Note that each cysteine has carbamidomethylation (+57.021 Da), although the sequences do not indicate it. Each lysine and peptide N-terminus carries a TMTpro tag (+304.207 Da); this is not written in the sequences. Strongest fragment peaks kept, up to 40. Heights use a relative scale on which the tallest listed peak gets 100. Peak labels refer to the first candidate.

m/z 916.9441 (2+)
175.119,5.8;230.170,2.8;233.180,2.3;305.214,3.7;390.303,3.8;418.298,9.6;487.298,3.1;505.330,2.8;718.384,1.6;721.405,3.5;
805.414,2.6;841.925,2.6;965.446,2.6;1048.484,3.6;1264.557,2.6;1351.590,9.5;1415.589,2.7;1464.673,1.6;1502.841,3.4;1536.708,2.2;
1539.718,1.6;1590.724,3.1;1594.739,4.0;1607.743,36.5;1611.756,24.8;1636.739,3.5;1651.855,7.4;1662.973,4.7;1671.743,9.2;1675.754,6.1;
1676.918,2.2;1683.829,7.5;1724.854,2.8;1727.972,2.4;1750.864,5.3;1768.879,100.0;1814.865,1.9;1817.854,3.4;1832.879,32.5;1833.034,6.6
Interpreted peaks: y1 175.119; y7 718.384; y8 805.414; y9 965.446; y13 1415.589; b1 418.298; b2 505.330; b4 721.405; y10-CH4SO 1048.484; y12-CH4SO 1264.557; y13-CH4SO 1351.590; a1 390.303; precursor 1832.879; intact tag 305.214
Sequences that fit:
1) LSSEM[+15.9949]CSSAANTVR [high]
PTMs: oxidation on M5; Theoretical neutral mass: 1831.8729 Da; Backbone bonds with an ion: 7 of 13

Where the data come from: The sample is from Python bivittatus. Sample details: material: heart ventricle tissue; mixed: pooled feeding timepoints (TMT multiplex). enzyme=trypsin. Instrument | Q Exactive HF-X. Processing: isotope clusters collapsed and converted to charge 1; other peaks left as measured.